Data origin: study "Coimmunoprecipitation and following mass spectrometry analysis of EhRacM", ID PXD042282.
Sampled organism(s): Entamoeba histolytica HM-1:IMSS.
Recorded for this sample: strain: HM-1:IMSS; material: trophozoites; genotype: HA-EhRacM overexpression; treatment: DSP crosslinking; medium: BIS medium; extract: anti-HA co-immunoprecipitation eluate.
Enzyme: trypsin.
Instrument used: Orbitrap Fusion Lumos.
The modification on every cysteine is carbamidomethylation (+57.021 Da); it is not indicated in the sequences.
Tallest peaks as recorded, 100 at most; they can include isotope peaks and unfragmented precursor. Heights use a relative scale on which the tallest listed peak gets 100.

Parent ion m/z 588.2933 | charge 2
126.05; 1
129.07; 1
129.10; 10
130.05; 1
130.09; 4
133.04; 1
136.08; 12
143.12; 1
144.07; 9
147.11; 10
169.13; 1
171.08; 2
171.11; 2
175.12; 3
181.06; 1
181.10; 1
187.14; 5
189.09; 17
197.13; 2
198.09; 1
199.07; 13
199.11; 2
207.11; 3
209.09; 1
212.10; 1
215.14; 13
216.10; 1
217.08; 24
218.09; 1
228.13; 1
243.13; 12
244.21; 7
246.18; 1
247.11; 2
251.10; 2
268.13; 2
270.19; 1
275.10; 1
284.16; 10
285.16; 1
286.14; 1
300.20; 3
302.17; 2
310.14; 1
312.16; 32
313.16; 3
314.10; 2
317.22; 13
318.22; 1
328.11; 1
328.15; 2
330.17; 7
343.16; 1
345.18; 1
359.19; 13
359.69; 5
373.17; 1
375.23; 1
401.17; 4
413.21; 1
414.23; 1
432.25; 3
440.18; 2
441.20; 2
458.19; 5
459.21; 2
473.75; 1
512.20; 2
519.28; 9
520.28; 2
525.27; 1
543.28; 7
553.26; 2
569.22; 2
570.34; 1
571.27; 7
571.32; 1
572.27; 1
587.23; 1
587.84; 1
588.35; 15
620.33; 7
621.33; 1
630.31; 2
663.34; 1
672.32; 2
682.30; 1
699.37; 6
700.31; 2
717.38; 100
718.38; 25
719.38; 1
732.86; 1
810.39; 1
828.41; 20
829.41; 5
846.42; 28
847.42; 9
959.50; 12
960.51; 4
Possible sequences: {"DTIEPTSDGIK": "99%"}
Modifications: none
Molecular formula: C49H82N12O21
Cleavages seen: 8 of 10
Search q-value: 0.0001
Protein's organism: Entamoeba histolytica
Order not shown by the fragments: D1-T2, G9-I10
Peak labels:
* 147.11 = y1
* 317.22 = y3
* 432.25 = y4
* 519.28 = y5
* 620.33 = y6
* 717.38 = y7
* 359.19 = y7^2
* 846.42 = y8
* 959.50 = y9
* 217.08 = b2
* 330.17 = b3
* 459.21 = b4
* 129.10 = y1-H2O
* 130.09 = y1-NH3
* 414.23 = y4-H2O
* 699.37 = y7-H2O
* 828.41 = y8-H2O
* 199.07 = b2-H2O
* 312.16 = b3-H2O
* 441.20 = b4-H2O
* 189.09 = a2
* 302.17 = a3
* 143.12 = int GI-CO
* 171.11 = int GI
* 181.10 = int PT-H2O
* 187.14 = int TI-CO
* 197.13 = int TI-H2O
* 199.11 = int PT
* 215.14 = int TI
* 243.13 = int IE
* 268.13 = int PTS-H2O
* 286.14 = int PTS
* 310.14 = int EPT-H2O
* 328.15 = int EPT
* 373.17 = int SDGI
* 401.17 = int PTSD
* 458.19 = int PTSDG
* 571.27 = int PTSDGI
* 218.09 = b2 13C
* 313.16 = b3-H2O 13C
* 318.22 = y3 13C
* 359.69 = y7^2 13C
* 520.28 = y5 13C
* 572.27 = int PTSDGI 13C
* 621.33 = y6 13C
* 718.38 = y7 13C
* 719.38 = y7 13C2
* 829.41 = y8-H2O 13C
* 847.42 = y8 13C
* 960.51 = y9 13C